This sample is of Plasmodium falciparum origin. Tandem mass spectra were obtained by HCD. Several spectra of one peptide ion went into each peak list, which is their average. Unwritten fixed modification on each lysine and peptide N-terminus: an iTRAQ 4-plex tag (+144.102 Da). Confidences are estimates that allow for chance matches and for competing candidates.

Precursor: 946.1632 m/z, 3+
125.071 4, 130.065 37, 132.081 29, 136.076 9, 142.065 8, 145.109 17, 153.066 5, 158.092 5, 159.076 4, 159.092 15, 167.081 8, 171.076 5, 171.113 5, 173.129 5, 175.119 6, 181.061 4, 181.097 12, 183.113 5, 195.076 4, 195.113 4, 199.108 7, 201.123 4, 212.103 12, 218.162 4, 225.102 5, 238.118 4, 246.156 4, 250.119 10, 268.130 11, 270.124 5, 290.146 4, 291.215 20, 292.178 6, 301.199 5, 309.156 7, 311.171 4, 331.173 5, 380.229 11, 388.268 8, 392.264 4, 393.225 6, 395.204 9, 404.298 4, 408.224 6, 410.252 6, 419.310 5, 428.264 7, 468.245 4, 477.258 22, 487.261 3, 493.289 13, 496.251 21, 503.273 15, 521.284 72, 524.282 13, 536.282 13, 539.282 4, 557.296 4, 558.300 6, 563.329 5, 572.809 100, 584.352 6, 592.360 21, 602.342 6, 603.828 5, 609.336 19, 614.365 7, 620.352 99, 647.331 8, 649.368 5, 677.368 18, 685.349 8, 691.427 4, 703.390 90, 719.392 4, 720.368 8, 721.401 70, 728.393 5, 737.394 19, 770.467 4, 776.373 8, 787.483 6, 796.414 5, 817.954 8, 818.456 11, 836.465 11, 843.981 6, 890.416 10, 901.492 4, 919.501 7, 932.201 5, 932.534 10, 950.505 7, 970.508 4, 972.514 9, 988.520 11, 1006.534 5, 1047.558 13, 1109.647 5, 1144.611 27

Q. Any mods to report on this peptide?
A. No modifications to list.

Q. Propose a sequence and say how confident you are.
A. FTQVTPTSLSAQWTPPNVQLTGYR - 99%

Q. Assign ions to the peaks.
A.
175.119: y1
395.204: y3
496.251: y4
609.336: y5
737.394: y6
836.465: y7
950.505: y8
1047.558: y9
524.282: y9++
1144.611: y10
572.809: y10++
292.178: b1
393.225: b2
521.284: b3
620.352: b4
721.401: b5
818.456: b6
919.501: b7
1006.534: b8
158.092: y1-NH3
720.368: y6-NH3
503.273: b3-H2O
602.342: b4-H2O
703.390: b5-H2O
901.492: b7-H2O
988.520: b8-H2O
493.289: a3
592.360: a4
159.076: internal SA
171.113: internal TP-CO
173.129: internal VT-CO
181.097: internal TP-H2O
183.113: internal VT-H2O
195.113: internal PP
199.108: internal TP
201.123: internal VT
212.103: internal PN
309.156: internal PPN
311.171: internal PNV
408.224: internal PPNV
536.282: internal PPNVQ
557.296: internal PTSLSA
649.368: internal PPNVQL
136.076: immonium Y
159.092: immonium W
145.109: tag ion

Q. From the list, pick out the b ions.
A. b1, b2, b3, b4, b5, b6, b7 and b8.